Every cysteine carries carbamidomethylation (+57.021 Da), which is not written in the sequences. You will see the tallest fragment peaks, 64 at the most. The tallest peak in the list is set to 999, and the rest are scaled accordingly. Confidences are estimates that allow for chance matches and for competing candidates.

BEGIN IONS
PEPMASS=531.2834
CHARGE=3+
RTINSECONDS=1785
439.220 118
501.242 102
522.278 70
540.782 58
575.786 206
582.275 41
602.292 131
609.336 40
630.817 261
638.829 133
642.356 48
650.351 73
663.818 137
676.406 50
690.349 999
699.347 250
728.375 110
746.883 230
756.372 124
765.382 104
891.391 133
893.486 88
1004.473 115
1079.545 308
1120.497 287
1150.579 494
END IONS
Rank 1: VITQAGEKDFQDLK - 99%
Chemical formula: C70H114N18O24
Calculated mass: 1590.8253 Da
Precursor error: +1.9 ppm
Explained intensity: 59%
Backbone bonds with an ion: 7 of 13
Stretches of unproven order: T3-Q4, G6-E7, F10-K14
Peaks accounted for:
575.786 → y10++
630.817 → y11-H2O++
650.351 → y5+
690.349 → y12++
746.883 → y13++
765.382 → y6+
893.486 → y7+
1079.545 → y9+
1150.579 → y10+

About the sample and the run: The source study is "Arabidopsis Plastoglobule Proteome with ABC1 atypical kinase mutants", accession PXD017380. Source species: Arabidopsis thaliana. Recorded for this sample: strain: Col-0; time: 2.5 weeks growth; medium: soil, 16 hour photoperiod. Protein digestion was performed with trypsin. Mass spectrometer: Q Exactive.